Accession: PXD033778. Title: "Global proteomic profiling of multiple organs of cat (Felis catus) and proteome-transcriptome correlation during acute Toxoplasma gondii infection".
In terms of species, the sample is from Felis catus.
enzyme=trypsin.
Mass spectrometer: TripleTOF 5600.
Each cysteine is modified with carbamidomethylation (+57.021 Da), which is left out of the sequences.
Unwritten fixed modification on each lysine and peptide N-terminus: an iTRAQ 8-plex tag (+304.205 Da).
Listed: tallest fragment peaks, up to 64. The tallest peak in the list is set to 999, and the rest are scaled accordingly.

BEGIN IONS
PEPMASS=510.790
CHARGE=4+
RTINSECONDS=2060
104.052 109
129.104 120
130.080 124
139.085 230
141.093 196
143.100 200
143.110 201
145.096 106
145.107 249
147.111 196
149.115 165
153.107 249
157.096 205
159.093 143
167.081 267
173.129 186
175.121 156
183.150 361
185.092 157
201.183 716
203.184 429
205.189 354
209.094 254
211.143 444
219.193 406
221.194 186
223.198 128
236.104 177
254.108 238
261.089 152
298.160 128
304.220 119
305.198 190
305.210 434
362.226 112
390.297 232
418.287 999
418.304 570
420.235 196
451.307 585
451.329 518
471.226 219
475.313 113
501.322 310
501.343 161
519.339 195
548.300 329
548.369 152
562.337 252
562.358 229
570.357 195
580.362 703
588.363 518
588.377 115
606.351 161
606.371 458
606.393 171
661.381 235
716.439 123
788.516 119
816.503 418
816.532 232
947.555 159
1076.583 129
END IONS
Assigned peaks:
| m/z | ion |
|---|---|
| 451.31 | y1 |
| 580.36 | y2 |
| 418.29 | b1 |
| 519.34 | b2 |
| 606.37 | b3 |
| 816.50 | b5 |
| 947.56 | b6 |
| 1076.58 | b7 |
| 562.34 | y2-H2O |
| 501.32 | b2-H2O |
| 588.36 | b3-H2O |
| 390.30 | a1 |
| 788.52 | a5 |
| 471.23 | internal PLME |
| 104.05 | imm(M) |
| 305.21 | tag ion |
Peptide: ITSPLMEPSSIEK, confident, 99%
Modified residues: only the fixed ones
Chemical formula: C76[13C]14H154N20[15N]2O28S
Calculated monoisotopic mass: 2039.1434 Da
Intensity explained: 35%
Bonds covered: 8 of 12
Order taken from the database: P4-L5, P8-I11